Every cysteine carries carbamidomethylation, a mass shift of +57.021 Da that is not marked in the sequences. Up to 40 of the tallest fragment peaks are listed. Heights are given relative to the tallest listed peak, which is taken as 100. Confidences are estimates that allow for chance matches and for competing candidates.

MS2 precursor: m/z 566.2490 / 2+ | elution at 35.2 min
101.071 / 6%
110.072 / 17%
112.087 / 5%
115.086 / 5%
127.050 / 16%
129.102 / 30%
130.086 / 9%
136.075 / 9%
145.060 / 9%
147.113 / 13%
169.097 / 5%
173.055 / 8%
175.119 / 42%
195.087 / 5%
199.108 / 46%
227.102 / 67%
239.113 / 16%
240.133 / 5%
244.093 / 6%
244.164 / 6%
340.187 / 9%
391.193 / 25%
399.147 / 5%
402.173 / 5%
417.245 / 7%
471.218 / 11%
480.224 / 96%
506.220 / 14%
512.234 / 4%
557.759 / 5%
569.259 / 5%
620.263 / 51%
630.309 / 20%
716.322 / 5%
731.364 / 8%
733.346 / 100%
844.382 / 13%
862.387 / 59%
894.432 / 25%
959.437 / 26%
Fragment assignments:
175.119	y1
391.193	y3
506.220	y4
620.263	y5
733.346	y6
862.387	y7
959.437	y8
480.224	y8++
173.055	b2
399.147	b4
512.234	b5
716.322	y6-NH3
844.382	y7-H2O
471.218	y8-H2O++
145.060	a2
199.108	int. PE-CO
227.102	int. PE
340.187	int. PEL
569.259	int. PELND
112.087	Imm-R-NH3
Likeliest peptide: GDPELNDTDR
Conf.: 0.99
Runners-up: none
Mods: none
Formula: C44H70N14O21
Mass error: -0.5 ppm
Matched intensity: 74%
Bond coverage: 7 of 9
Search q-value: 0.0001
Protein: Lactase/phlorizin hydrolase (Lct, F8VPT3)
Location: 1760-1769
Species: Mus musculus
Observed mass: 1130.483 Da
Order not shown by the fragments: G1-D2, T8-D9

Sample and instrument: The sample derives from Mus musculus. Recorded for this sample: genotype: wild type; material: intestine; extract: integral membrane fraction (carbonate-extracted); time: adult. The proteins were cleaved with trypsin.